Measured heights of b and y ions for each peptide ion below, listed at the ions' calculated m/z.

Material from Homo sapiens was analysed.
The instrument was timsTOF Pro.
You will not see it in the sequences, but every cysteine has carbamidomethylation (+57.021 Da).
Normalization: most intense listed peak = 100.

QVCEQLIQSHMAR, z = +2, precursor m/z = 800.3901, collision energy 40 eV
228.134	42	b2+
377.197	43	y3+
388.165	71	b3+
514.255	41	y4+
517.208	54	b4+
601.287	100	y5+
645.266	62	b5+
729.346	85	y6+
758.350	30	b6+
842.430	58	y7+
871.434	25	b7+
955.514	50	y8+
1083.573	61	y9+
1212.615	24	y10+
1372.646	24	y11+

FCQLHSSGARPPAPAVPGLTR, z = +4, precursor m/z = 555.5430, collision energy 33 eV
308.106	28	b2+
389.251	37	y3+
436.165	35	b3+
446.272	41	y4+
538.317	17	y11++
543.325	100	y5+
572.769	41	b10++
642.393	48	y6+
686.308	20	b5+
705.341	53	b13++
713.430	32	y7+
723.912	43	y15++
767.428	23	y16++
810.483	33	y8+
835.958	47	y17++
881.520	17	y9+
892.500	44	y18++
978.573	34	y10+
1075.626	20	y11+

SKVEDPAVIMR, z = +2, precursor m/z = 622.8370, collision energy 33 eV
315.203	26	b3+
419.243	54	y3+
559.272	58	b5+
686.402	100	y6+
930.471	16	y8+
1029.540	36	y9+

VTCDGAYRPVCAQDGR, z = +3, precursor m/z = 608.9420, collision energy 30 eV
347.167	60	y3+
646.812	88	y11++
675.323	91	y12++
675.800	31	b12++
706.294	76	y6+
732.836	100	y13++
812.851	80	y14++
863.375	99	y15++
902.415	68	y8+

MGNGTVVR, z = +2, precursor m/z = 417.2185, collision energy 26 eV
274.187	15	y2+
373.256	22	y3+
461.181	12	b5+
474.303	21	y4+
531.325	18	y5+
645.368	37	y6+
702.389	100	y7+

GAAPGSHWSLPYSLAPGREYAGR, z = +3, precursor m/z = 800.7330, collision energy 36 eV
531.262	56	b11++
751.385	100	y6+
796.896	92	b16++
808.406	62	y7+
905.459	38	y8+
911.965	63	y16++
976.496	58	y9+
1052.522	50	y19++
1061.516	61	b11+
1085.029	52	b21++
1089.580	59	y10+